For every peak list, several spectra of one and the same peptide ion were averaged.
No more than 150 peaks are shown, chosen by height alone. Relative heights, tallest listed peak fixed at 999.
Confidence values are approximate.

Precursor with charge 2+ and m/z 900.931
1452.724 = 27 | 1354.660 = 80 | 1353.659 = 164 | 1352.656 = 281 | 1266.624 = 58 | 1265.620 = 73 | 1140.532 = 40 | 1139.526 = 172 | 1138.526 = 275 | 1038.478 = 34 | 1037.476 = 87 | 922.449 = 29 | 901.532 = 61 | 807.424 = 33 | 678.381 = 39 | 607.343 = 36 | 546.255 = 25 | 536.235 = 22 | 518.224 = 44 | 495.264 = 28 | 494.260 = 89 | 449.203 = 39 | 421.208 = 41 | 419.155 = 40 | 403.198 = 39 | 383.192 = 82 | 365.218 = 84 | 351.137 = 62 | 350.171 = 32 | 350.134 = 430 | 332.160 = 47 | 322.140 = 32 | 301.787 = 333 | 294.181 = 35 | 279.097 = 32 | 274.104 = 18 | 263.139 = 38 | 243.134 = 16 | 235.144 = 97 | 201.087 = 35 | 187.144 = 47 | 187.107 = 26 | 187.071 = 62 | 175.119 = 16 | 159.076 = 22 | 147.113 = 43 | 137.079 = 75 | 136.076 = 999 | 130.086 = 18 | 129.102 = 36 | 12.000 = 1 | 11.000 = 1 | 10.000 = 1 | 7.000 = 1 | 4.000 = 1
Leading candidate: ADYVSI(+14.02)TDDEALEAFK
Confidence: very strong
Competing matches: none in contention
Molecular formula: C80H121N17O30
Calculated monoisotopic mass: 1799.8465 Da
Share of listed intensity explained: 85%
Organism: Escherichia coli
Order not shown by the fragments: A1-D2
Fragment matches: y1 at 147.113 | y2 at 294.181 | y3 at 365.218 | y4 at 494.260 | y5 at 607.343 | y6 at 678.381 | y7 at 807.424 | y8 at 922.449 | y9 at 1037.476 | y10 at 1138.526 | y11 at 1265.620 | y12 at 1352.656 | b2 at 187.071 | b3 at 350.134 | b4 at 449.203 | b5 at 536.235 | y1-18 at 129.102 | y1-17 at 130.086 | b5-18 at 518.224 | a2 at 159.076 | a3 at 322.140 | a4 at 421.208 | int VS at 187.107 | int EA at 201.087 | int YV-28 at 235.144 | int LE at 243.134 | int YV at 263.139 | int DY at 279.097 | int YVS-18 at 332.160 | int YVS at 350.171 | imm(Y) at 136.076 | imm(Y) 13C at 137.079 | b3 13C at 351.137 | y4 13C at 495.264 | y9 13C at 1038.478 | y10 13C at 1139.526 | y10 13C2 at 1140.532 | y11 13C at 1266.624 | y12 13C at 1353.659 | y12 13C2 at 1354.660

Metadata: Species sampled: Escherichia coli. Fragmentation used: HCD.